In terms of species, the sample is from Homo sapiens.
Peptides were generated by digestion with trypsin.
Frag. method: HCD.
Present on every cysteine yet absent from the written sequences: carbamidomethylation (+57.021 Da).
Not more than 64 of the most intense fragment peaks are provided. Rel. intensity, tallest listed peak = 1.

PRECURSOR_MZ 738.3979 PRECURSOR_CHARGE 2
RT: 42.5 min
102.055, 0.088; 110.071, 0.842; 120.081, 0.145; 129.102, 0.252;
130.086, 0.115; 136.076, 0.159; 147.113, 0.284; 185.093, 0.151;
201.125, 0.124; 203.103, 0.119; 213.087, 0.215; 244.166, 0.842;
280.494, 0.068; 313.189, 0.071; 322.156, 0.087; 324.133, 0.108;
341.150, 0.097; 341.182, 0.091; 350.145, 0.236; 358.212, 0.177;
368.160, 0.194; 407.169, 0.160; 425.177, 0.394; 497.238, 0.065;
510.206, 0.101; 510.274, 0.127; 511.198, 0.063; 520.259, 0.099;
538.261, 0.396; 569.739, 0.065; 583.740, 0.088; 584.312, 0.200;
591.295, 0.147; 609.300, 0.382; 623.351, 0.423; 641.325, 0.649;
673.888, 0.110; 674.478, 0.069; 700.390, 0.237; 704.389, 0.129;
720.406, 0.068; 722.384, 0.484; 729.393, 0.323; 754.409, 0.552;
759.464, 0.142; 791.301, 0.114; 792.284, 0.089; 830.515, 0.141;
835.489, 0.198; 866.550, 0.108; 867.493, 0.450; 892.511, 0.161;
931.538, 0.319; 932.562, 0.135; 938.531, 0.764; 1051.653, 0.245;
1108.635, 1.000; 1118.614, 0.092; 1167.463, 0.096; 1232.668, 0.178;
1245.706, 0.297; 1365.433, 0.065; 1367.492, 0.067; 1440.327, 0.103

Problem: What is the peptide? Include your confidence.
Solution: (+42.01)-STHGLAILGPENPK - 0.99

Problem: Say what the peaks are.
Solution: 102.055 [a1]; 110.071 [imm(H)]; 129.102 [y1-H2O]; 130.086 [y1-NH3]; 147.113 [y1]; 203.103 [a2]; 213.087 [b2-H2O]; 244.166 [y2]; 341.182 [y3-NH3]; 350.145 [b3-H2O]; 358.212 [y3]; 368.160 [b3]; 407.169 [b4-H2O]; 425.177 [b4]; 538.261 [b5]; 591.295 [b6-H2O]; 609.300 [b6]; 623.351 [y12^2]; 641.325 [y6]; 722.384 [b7]; 729.393 [p-H2O^2]; 754.409 [y7]; 867.493 [y8]; 938.531 [y9]; 1108.635 [y11]; 1245.706 [y12]

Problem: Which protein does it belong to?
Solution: Presequence protease, mitochondrial (PITRM1, Q5JRX3), residues 1014 to 1027.

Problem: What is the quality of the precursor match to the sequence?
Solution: The mass error is +2.2 ppm, as the calculated m/z is 738.3963.